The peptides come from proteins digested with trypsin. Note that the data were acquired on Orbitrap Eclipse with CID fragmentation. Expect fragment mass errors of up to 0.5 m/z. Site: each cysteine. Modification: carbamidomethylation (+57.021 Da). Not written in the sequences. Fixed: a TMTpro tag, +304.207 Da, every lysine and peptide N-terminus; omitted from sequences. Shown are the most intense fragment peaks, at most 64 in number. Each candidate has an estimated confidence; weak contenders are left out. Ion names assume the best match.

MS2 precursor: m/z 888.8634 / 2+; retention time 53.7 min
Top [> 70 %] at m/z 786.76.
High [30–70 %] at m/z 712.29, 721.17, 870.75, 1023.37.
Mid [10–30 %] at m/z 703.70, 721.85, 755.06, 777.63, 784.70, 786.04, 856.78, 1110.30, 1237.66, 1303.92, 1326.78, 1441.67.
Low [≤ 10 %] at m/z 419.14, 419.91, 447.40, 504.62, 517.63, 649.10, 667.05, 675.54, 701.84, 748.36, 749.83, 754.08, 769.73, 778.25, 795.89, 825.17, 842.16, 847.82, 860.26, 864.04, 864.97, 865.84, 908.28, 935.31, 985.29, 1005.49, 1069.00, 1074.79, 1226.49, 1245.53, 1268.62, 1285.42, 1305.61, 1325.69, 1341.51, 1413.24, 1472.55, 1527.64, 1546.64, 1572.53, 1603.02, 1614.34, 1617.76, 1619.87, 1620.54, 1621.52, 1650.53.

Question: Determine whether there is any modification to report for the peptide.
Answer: No modification to report.

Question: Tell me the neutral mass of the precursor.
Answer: From (m/z − 1.00728) × 2 we get 1775.712 Da.

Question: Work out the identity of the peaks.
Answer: y5 = 667.05, y6 = 754.08, y7 = 825.17, b1 = 419.14, b7 = 1023.37, b11 = 1441.67, b12 = 1572.53, b6-NH3 = 935.31, b7-H2O = 1005.49, b8 or y10-H2O = 1110.30

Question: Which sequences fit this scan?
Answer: {"NDDTDSASTDDMW": 0.99}

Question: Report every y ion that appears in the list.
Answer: y5, y6 and y7.

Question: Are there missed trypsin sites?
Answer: No missed sites.